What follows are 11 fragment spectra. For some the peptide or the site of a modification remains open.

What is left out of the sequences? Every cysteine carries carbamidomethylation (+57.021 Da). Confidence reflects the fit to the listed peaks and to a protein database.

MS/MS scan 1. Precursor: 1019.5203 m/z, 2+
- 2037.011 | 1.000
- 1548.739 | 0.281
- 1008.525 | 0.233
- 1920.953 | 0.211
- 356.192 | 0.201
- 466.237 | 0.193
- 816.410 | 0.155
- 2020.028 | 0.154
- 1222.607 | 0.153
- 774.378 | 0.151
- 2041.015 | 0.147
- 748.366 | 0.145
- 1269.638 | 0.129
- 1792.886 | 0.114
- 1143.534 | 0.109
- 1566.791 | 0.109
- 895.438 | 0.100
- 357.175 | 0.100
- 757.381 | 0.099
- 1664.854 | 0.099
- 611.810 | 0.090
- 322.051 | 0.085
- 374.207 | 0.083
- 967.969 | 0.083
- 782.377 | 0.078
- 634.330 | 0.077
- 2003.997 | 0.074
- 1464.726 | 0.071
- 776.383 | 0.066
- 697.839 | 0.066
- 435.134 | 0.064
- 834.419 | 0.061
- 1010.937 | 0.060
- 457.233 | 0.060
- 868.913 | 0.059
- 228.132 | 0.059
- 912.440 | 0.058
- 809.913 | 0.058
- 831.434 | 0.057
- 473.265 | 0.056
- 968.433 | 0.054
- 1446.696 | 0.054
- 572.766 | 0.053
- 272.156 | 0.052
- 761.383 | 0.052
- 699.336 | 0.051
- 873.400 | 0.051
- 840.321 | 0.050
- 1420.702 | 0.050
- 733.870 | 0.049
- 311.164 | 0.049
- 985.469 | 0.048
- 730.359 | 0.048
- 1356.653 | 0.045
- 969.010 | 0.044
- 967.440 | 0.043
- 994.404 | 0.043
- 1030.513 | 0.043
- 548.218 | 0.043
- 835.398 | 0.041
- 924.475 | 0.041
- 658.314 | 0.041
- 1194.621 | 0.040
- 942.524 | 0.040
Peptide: LHGGTPANFLDVGGGATVQQV, probability 99%
Elemental formula: C89H140N26O29
Calculated monoisotopic mass: 2037.0280 Da
Mass error: -0.9 ppm
Backbone bonds with an ion: 11 of 20
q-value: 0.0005
Neutral mass: 2037.026 Da
Termini: one end was not made by the enzyme
Order not shown by the fragments: L1-T5, P6-A7, D11-V12, G13-A16
Labelled peaks: 228.13 (y2-H2O) | 356.19 (y3-H2O) | 357.18 (y3-NH3) | 374.21 (y3) | 466.24 (b5) | 473.27 (y4) | 611.81 (b12++) | 634.33 (b7) | 658.31 (int(PANFLD)) | 730.36 (b8-H2O) | 748.37 (b8) | 774.38 (b17-H2O++) | 816.41 (y9) | 895.44 (b9) | 1008.53 (b10) | 1030.51 (y11) | 1194.62 (a12) | 1222.61 (b12) | 1446.70 (b16-H2O) | 1464.73 (b16) | 1548.74 (b17-NH3) | 1664.85 (b18) | 1792.89 (b19) | 1920.95 (b20)

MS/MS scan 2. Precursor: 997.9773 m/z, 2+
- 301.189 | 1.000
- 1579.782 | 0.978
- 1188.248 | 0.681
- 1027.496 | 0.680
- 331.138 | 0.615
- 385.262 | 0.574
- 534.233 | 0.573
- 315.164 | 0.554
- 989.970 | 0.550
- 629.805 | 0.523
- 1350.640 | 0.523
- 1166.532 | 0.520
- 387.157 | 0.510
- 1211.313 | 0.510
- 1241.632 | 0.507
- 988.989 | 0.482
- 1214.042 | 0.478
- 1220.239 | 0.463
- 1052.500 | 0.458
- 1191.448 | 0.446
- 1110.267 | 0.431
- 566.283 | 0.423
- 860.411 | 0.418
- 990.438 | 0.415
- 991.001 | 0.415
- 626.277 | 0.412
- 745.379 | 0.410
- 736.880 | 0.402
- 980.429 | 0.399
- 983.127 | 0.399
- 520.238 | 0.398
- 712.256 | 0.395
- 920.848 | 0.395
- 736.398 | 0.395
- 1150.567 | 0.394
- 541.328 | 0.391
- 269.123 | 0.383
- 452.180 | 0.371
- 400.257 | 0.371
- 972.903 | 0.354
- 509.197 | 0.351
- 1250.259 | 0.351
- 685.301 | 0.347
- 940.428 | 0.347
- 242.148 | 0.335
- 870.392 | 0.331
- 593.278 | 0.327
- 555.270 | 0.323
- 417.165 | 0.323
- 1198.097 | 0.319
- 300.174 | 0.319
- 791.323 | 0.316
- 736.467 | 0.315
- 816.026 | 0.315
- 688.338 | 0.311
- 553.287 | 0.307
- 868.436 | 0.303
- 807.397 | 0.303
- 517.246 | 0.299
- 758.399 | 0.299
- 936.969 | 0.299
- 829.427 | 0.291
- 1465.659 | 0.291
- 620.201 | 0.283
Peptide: AMQVSQYGDLANWMVPGK, probability 60%
Neutral mass: 1993.940 Da
Labelled peaks: 301.19 (y3) | 331.14 (b3) | 400.26 (y4) | 517.25 (b5) | 980.43 (b9) | 988.99 (precursor-H2O++) | 1350.64 (y12)

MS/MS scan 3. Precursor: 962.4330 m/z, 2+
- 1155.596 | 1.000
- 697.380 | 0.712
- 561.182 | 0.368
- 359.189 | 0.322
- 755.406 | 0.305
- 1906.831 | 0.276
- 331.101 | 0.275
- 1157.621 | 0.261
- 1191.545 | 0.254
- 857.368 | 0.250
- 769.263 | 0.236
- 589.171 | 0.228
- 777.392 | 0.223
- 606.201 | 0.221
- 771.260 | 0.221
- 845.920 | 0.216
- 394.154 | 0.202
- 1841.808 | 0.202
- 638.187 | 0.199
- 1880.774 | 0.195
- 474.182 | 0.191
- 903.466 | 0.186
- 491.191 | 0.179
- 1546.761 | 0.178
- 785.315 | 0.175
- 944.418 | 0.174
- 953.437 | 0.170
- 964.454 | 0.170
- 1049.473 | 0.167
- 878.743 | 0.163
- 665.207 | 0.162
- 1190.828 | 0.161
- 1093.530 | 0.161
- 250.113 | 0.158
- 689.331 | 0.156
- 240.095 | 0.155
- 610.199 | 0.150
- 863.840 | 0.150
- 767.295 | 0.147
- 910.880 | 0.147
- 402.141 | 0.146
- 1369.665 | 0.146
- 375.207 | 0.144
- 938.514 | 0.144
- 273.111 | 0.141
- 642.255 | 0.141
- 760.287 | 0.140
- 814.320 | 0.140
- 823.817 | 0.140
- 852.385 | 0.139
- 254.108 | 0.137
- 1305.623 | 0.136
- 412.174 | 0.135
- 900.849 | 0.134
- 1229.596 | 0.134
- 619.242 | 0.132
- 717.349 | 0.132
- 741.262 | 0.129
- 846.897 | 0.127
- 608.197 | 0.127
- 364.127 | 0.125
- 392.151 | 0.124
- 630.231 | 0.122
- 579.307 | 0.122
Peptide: CMAQN[Deamidated]YPGVNVDELGQK, probability 30%; CMAQ[Deamidated]NYPGVNVDELGQK, probability 10%
Localization is not certain.
Neutral mass: 1922.851 Da
Labelled peaks for the first candidate: 589.17 (b5-NH3) | 606.20 (b5) | 717.35 (y13++) | 769.26 (b6) | 953.44 (precursor-H2O++) | 1155.60 (y11)

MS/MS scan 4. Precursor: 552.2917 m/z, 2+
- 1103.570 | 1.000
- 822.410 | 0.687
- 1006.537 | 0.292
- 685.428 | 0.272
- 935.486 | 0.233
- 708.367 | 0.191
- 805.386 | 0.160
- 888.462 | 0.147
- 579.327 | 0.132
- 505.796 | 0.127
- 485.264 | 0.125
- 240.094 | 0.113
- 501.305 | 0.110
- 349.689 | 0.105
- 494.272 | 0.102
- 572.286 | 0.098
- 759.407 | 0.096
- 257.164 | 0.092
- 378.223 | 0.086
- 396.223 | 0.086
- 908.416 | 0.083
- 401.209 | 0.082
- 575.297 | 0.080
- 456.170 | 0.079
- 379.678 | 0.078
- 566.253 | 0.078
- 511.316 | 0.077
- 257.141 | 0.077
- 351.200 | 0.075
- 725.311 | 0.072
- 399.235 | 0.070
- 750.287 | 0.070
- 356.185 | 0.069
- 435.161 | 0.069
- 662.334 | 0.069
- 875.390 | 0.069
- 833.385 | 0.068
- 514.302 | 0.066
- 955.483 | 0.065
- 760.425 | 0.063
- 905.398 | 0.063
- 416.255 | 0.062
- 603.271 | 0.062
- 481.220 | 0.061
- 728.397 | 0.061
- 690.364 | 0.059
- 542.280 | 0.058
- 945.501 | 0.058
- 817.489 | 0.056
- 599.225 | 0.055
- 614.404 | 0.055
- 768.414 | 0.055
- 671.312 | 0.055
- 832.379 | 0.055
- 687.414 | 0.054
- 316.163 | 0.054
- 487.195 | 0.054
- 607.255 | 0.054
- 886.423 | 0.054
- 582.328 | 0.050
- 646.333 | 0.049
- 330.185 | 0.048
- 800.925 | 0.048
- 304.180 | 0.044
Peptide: PAINEYLQR, probability 99%
Elemental formula: C49H78N14O15
Calculated monoisotopic mass: 1102.5771 Da
Mass error: -7.5 ppm
Backbone bonds with an ion: 6 of 8
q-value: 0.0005
Neutral mass: 1102.569 Da
Termini: one end was not made by the enzyme
Order not shown by the fragments: L7-R9
Labelled peaks: 396.22 (b4) | 399.24 (y3-NH3) | 416.26 (y3) | 579.33 (y4) | 671.31 (b6-NH3) | 690.36 (y5-H2O) | 708.37 (y5) | 805.39 (y6-NH3) | 822.41 (y6) | 935.49 (y7) | 1006.54 (y8)

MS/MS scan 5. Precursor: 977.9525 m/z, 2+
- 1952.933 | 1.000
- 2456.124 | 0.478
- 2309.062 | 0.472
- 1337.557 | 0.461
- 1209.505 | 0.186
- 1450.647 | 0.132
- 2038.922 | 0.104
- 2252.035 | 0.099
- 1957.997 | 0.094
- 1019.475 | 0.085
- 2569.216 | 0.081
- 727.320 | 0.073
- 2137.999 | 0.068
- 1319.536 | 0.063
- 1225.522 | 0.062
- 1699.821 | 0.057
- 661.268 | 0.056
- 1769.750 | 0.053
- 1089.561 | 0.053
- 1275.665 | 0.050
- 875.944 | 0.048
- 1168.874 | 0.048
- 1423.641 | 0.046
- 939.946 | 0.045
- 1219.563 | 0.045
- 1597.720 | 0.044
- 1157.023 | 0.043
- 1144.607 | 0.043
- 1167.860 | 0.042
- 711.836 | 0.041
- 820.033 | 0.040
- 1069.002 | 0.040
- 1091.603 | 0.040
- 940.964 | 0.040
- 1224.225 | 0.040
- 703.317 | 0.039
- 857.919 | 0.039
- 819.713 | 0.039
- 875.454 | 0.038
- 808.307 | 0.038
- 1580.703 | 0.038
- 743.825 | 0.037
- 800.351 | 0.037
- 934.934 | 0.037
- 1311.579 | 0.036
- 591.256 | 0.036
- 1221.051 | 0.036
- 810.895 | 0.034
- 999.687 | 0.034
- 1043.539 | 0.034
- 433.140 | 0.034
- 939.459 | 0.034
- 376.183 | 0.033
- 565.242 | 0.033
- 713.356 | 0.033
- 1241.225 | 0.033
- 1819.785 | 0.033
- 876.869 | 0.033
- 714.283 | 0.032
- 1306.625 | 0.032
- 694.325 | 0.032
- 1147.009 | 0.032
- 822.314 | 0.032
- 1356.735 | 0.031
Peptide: GGMKCVN[Deamidated]HYGGYLCLPK, probability 55%
Neutral mass: 1953.890 Da
Labelled peaks: nothing assigned

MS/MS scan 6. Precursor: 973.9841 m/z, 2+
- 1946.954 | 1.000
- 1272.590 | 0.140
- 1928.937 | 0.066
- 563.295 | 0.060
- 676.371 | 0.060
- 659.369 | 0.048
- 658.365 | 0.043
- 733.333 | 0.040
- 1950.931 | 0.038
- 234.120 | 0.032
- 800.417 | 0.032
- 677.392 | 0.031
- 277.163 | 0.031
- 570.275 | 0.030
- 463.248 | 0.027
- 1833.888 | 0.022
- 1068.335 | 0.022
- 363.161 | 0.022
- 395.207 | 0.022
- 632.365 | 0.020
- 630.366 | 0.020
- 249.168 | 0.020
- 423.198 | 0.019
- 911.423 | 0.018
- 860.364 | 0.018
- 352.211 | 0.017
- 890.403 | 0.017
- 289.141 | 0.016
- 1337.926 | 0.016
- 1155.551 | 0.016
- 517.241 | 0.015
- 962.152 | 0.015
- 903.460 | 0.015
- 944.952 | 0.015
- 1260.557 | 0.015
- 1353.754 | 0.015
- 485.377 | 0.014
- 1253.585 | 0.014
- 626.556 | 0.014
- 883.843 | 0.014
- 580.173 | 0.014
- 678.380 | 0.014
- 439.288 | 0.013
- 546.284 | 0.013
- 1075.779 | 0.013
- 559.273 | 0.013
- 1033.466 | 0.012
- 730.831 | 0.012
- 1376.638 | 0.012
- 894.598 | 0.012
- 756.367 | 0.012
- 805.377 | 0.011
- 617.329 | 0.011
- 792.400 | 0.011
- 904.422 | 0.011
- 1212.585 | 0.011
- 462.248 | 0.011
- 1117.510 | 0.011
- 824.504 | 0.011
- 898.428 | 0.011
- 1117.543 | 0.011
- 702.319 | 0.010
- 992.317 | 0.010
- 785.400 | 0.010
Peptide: [Delta:H(2)C(2)]-IHGQTIPSDGDIFTYTR, probability 40%
Neutral mass: 1945.954 Da
Labelled peaks: 249.17 (a2) | 277.16 (b2) | 462.25 (b4) | 563.30 (b5) | 658.37 (b6-H2O) | 676.37 (b6) | 800.42 (y6) | 898.43 (y7-NH3) | 904.42 (y16++) | 1253.59 (y11-H2O) | 1946.95 (precursor)

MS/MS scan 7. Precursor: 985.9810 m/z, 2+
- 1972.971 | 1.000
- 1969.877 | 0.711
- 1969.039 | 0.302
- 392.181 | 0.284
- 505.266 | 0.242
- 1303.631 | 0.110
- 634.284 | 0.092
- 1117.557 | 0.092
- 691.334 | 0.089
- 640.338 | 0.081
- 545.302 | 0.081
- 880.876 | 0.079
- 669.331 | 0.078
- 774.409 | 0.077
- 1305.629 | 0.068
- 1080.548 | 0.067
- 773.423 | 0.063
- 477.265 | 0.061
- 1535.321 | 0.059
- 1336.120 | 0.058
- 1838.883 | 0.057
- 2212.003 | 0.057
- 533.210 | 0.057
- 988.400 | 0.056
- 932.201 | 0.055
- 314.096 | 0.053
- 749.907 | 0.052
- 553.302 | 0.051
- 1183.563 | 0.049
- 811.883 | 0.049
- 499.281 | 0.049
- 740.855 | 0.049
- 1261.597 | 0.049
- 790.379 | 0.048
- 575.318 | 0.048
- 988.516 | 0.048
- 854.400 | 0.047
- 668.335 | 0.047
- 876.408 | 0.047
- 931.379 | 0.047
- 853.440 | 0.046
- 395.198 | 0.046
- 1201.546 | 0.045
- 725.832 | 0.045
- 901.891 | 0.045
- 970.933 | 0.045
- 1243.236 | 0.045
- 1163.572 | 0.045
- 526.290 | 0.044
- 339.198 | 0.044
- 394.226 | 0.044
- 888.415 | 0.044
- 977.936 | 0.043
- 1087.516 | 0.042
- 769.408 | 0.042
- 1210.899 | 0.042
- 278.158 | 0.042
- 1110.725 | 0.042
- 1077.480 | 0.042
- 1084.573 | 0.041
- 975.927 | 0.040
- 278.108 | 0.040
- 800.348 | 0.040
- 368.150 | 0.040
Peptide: LYDIYWTNEVEEQLR, probability 80%
Neutral mass: 1969.947 Da
Labelled peaks: 392.18 (b3) | 505.27 (b4) | 545.30 (y4) | 640.34 (a5) | 668.34 (b5) | 773.42 (y6) | 790.38 (y12++) | 854.40 (b6) | 1117.56 (y9) | 1303.63 (y10)

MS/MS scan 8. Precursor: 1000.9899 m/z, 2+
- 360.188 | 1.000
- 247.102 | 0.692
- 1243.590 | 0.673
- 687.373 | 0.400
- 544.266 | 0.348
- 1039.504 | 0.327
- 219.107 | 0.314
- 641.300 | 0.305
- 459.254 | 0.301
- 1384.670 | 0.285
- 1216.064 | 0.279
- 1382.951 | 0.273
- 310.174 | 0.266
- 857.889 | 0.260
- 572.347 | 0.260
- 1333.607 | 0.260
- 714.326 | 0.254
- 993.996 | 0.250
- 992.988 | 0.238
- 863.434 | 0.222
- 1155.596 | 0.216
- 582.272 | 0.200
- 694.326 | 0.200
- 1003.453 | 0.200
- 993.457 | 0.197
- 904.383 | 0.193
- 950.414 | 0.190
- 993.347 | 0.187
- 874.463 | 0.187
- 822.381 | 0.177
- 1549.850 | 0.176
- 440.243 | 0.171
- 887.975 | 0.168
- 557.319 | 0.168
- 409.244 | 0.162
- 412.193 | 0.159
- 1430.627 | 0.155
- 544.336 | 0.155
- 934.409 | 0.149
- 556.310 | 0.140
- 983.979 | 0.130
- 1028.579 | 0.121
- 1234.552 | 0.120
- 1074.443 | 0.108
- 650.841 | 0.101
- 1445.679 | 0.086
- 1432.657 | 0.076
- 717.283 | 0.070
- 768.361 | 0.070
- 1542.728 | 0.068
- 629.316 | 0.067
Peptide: [Delta:H(2)C(2)]-YGIVLDAGSSHTSMFVYK, probability 40%
Neutral mass: 1999.965 Da
Labelled peaks: 310.17 (y2) | 360.19 (b3) | 409.24 (y3) | 459.25 (b4) | 556.31 (y4) | 572.35 (b5) | 687.37 (b6) | 714.33 (b14-H2O++) | 1243.59 (y11) | 1445.68 (b14) | 1542.73 (y14)

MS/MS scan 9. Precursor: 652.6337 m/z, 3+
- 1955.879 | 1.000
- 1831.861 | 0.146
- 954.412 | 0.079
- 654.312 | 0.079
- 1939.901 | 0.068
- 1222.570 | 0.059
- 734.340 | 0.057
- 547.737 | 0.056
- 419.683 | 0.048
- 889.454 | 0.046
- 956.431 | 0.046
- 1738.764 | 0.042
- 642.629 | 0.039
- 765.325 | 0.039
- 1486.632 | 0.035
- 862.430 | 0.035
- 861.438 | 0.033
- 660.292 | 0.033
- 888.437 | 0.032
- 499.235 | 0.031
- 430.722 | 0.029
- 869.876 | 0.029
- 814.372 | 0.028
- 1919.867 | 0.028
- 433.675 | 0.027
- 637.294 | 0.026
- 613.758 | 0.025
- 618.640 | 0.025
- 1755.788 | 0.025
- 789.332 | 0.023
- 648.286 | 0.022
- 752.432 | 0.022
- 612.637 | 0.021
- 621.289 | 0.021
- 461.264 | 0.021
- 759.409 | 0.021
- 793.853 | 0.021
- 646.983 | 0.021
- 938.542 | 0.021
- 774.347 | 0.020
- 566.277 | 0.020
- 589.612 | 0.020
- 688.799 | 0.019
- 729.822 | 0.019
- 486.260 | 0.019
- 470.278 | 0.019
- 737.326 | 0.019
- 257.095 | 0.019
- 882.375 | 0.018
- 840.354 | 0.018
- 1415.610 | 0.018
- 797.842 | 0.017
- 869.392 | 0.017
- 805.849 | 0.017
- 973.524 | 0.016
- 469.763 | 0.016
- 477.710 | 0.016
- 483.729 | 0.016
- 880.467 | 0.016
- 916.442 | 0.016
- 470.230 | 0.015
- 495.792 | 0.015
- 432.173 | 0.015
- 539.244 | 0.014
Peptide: SIQEIQELDKDDESLR and a calcium ion in place of two protons (+37.947 Da), position not fixed by the fragments, probability 40%
Neutral mass: 1954.879 Da
Labelled peaks: 486.26 (y4-H2O) | 660.29 (b11-H2O++) | 734.34 (y6) | 737.33 (b6) | 805.85 (y13-NH3++) | 814.37 (y13++) | 862.43 (y7) | 869.39 (y14-H2O++) | 869.88 (y14-NH3++) | 882.38 (b15-H2O++) | 1222.57 (b10) | 1738.76 (y14-NH3) | 1755.79 (y14)

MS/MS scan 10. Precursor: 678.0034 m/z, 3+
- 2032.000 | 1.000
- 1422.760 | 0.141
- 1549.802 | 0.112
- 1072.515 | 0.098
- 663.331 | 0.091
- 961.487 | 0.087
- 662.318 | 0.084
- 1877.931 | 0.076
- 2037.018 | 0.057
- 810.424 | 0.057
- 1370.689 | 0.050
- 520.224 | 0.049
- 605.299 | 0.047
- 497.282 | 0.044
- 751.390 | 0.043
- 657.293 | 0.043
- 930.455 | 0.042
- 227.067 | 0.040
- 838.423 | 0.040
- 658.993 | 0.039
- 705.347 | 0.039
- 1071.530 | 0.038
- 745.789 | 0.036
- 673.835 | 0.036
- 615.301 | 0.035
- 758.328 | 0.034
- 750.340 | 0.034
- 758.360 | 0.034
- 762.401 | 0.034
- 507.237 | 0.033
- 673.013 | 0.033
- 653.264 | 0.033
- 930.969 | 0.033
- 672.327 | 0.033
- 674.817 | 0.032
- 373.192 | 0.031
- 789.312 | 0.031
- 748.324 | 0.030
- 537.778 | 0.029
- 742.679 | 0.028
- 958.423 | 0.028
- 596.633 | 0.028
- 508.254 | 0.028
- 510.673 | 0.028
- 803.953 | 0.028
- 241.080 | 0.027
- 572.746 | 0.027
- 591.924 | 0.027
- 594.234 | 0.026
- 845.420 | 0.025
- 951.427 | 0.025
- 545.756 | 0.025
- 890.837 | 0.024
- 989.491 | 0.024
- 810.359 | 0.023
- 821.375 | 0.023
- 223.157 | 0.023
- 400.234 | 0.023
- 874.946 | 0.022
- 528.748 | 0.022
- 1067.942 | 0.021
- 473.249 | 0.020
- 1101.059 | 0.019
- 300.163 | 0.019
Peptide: GPEEASHLHLWIGQQSSR, probability 90%
Elemental formula: C88H134N28O28
Calculated monoisotopic mass: 2030.9922 Da
Mass error: -1.9 ppm
Backbone bonds with an ion: 9 of 17
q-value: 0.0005
Neutral mass: 2030.988 Da
Termini: one end was not made by the enzyme
Order not shown by the fragments: A5-L8, W11-I12, Q14-R18
Labelled peaks: 537.78 (y9++) | 605.30 (y5) | 658.99 (y17+++) | 662.32 (y6) | 672.33 (precursor-NH3+++) | 705.35 (b13-H2O++) | 810.42 (y14++) | 821.38 (b8) | 874.95 (y15++) | 930.46 (y16-H2O++) | 930.97 (y16-NH3++) | 958.42 (b9) | 961.49 (y8) | 1071.53 (b10) | 1370.69 (b12) | 1877.93 (y16) | 2032.00 (precursor)

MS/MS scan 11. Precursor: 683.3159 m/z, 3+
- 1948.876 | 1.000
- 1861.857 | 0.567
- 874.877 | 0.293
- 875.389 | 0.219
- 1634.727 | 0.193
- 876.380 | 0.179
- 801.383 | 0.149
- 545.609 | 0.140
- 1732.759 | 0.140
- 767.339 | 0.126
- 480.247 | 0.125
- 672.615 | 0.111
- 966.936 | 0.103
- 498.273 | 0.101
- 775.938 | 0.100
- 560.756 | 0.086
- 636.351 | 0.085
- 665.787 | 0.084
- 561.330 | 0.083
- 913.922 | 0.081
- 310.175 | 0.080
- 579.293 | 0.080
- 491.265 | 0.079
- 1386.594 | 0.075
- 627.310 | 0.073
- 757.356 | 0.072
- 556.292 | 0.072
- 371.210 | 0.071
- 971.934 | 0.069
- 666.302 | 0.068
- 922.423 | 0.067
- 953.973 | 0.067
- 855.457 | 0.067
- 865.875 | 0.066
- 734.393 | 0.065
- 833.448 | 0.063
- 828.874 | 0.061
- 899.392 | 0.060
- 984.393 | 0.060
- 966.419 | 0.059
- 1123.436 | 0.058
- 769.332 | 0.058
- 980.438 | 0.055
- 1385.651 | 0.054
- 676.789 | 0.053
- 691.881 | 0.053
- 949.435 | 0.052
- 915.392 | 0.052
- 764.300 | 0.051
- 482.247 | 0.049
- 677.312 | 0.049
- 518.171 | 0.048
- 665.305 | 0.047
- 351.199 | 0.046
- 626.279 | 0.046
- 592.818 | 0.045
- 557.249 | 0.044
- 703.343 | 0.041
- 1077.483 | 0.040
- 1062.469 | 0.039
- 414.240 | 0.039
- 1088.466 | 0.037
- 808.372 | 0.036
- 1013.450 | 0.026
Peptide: VSLNTFGHDEFSSFEFGK, probability 99%
Elemental formula: C94H130N22O30
Calculated monoisotopic mass: 2046.9323 Da
Mass error: -3.1 ppm
Backbone bonds with an ion: 11 of 17
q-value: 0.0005
Neutral mass: 2046.926 Da
Termini: one end was not made by the enzyme
Order not shown by the fragments: G7-D9, E10-F11, F16-K18
Labelled peaks: 351.20 (y3) | 414.24 (b4) | 480.25 (y4) | 627.31 (y5) | 677.31 (precursor-H2O+++) | 767.34 (y13++) | 801.38 (y7) | 865.88 (y15-H2O++) | 874.88 (y15++) | 913.92 (b16-H2O++) | 922.42 (y16-H2O++) | 966.42 (y17-NH3++) | 1077.48 (y9) | 1386.59 (y12) | 1634.73 (y14) | 1861.86 (y16) | 1948.88 (y17)

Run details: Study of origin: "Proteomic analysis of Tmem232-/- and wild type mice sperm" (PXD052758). Origin (species): Mus musculus. Digestion of the proteins employed trypsin. The measurements were made on timsTOF Pro. Fragments with a clear isotope pattern were recalculated as singly charged ions.